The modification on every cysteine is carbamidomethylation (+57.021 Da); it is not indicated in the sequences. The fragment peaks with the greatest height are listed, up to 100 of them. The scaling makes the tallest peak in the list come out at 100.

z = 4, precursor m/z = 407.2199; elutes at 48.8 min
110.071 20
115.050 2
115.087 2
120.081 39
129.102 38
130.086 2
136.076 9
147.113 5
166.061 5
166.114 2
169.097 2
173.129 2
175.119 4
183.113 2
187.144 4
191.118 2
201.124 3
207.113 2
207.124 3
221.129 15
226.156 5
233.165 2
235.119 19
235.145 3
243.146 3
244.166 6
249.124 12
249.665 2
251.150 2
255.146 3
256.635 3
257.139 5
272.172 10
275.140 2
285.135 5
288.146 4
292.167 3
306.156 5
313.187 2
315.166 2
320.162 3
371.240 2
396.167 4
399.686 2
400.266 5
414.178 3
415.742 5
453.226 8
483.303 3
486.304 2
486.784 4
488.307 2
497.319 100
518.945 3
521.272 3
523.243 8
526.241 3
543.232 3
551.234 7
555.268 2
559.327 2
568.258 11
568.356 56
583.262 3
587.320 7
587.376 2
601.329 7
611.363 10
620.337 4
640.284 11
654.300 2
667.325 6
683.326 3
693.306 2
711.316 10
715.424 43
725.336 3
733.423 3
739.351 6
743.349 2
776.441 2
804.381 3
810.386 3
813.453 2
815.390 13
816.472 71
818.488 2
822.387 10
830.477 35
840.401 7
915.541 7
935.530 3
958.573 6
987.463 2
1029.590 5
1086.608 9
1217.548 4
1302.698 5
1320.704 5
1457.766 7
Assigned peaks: 175.119 y1 +R; 272.172 y2 +P; 400.266 y3 +K; 497.319 y4 +P; 568.356 y5 +A; 715.424 y6 +F; 816.472 y7 +T; 915.541 y8 +V; 486.784 y9(2+) +G; 1029.590 y10 +G; 1086.608 y11 +G; 587.320 y12(2+) +S; 1320.704 y13 +F; 1457.766 y14 +H; 518.945 y15(3+) +P; 169.097 b2 +AP; 306.156 b3 +H; 453.226 b4 +F; 654.300 b7 +SGG; 711.316 b8 +G; 810.386 b9 +V; 255.146 y2-NH3; 1302.698 y13-H2O; 288.146 b3-H2O; 693.306 b8-H2O; 683.326 a8; 115.050 internal-GG; 173.129 internal-VT-CO; 183.113 internal-VT-H2O; 201.124 internal-VT; 207.124 internal-PH-CO; 221.129 internal-TF-CO; 226.156 internal-PK; 235.119 internal-PH; 249.124 internal-TF; 257.139 internal-HF-CO; 285.135 internal-HF; 315.166 internal-GGVT; 320.162 internal-TFA; 526.241 internal-PHFSG; 583.262 internal-PHFSGG; 110.071 H immonium; 120.081 F immonium
Sequence: APHFSGGGVTFAPKPR, 0.99
Explained intensity: 64% | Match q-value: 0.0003 | Order not fixed by the main ion series: none

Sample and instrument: Digested with trypsin. Run on Orbitrap Exploris 480.